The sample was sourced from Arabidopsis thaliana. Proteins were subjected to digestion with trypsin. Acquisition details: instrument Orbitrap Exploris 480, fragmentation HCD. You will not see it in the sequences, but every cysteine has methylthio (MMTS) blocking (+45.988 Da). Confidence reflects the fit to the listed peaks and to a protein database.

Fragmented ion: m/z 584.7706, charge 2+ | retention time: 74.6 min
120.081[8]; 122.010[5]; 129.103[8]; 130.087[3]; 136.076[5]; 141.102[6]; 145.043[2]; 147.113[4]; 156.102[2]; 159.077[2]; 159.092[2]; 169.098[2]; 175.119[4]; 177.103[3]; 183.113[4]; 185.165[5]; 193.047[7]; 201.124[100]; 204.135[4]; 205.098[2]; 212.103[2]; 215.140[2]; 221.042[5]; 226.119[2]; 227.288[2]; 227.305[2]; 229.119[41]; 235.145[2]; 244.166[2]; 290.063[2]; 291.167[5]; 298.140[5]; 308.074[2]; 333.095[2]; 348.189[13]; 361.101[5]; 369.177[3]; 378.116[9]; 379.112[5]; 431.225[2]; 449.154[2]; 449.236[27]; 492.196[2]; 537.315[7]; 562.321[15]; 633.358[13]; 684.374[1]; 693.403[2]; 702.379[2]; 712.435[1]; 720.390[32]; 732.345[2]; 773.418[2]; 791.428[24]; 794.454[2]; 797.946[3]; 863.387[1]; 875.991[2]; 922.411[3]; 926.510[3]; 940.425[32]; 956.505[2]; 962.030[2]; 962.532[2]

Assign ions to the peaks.
147.113 (y1); 204.135 (y2); 291.167 (y3); 348.189 (y4); 449.236 (y5); 562.321 (y6); 633.358 (y7); 720.390 (y8); 791.428 (y9); 940.425 (y10); 229.119 (b2); 378.116 (b3); 449.154 (b4); 129.103 (y1-H2O); 130.087 (y1-NH3); 431.225 (y5-H2O); 702.379 (y8-H2O); 773.418 (y9-H2O); 922.411 (y10-H2O); 201.124 (a2); 159.077 (internal AS); 193.047 (internal CA-CO); 215.140 (internal IT); 221.042 (internal CA); 290.063 (internal CAS-H2O); 308.074 (internal CAS); 379.112 (internal CASA)

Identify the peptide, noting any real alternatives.
#1 DLCASAITGSGK: 0.99

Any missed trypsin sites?
The peptide contains none.

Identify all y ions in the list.
y1, y2, y3, y4, y5, y6, y7, y8, y9 and y10.

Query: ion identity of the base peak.
m/z 201.124: a2, the first 2 residues (DL), charge 1+, minus CO.